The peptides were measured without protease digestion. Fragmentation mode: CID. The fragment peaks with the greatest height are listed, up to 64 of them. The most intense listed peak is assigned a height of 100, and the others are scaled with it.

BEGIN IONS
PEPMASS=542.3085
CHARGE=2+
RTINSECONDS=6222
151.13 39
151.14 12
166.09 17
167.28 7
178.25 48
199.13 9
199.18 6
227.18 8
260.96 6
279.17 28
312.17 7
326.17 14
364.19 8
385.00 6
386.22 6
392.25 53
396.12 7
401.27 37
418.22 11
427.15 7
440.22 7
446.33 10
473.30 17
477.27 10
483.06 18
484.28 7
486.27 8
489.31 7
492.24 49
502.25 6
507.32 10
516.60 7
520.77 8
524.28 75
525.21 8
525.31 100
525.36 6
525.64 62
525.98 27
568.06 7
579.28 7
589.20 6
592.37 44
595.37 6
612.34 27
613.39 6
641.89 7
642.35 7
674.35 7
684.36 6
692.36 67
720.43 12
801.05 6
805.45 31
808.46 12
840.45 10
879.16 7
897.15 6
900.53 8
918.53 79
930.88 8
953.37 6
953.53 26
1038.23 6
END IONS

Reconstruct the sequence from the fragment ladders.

The precursor, m/z 542.3085 with charge state 2+, has neutral mass 1082.602 Da.

y series, C-terminal end first, starting from the mass of water plus a proton (19.018):
y1 166.09: +147.07 = F
y2 279.17: +113.08 = L/I
y3 392.25: +113.08 = L/I
y5 592.37: +200.12 = a gap that fits L/I + S, or T + V (order open)
y6 720.43: +128.06 = Q
Between the last y ion and the whole peptide (MH+): 363.18 = a gap that this step does not resolve

b ladder, starting at 1.007 for a proton, read from the N-terminus:
b? 364.19: +363.18 = a gap that this step does not resolve
b? 492.24: +128.05 = Q
b? 579.28: +87.04 = S
b? 692.36: +113.08 = L/I
b? 805.45: +113.09 = L/I
b? 918.53: +113.08 = L/I
Last b -> MH+ - H2O (whole peptide): 147.07 = F

What the steps support is [363.18 Da]QSLLLF; they leave the rest open. Any L could be I.

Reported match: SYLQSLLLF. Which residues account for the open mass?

Gap 363.18 -> SYL (363.179)
The whole peptide comes to 1082.601 Da, against 1082.602 measured.

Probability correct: 99%
Interpreted peaks: {"y1": 166.09, "y2": 279.17, "b3": 364.19, "y3": 392.25, "b4": 492.24, "b5": 579.28, "y5": 592.37, "b6-H2O": 674.35, "b6": 692.36, "y6": 720.43, "b7": 805.45, "b8-H2O": 900.53, "b8": 918.53}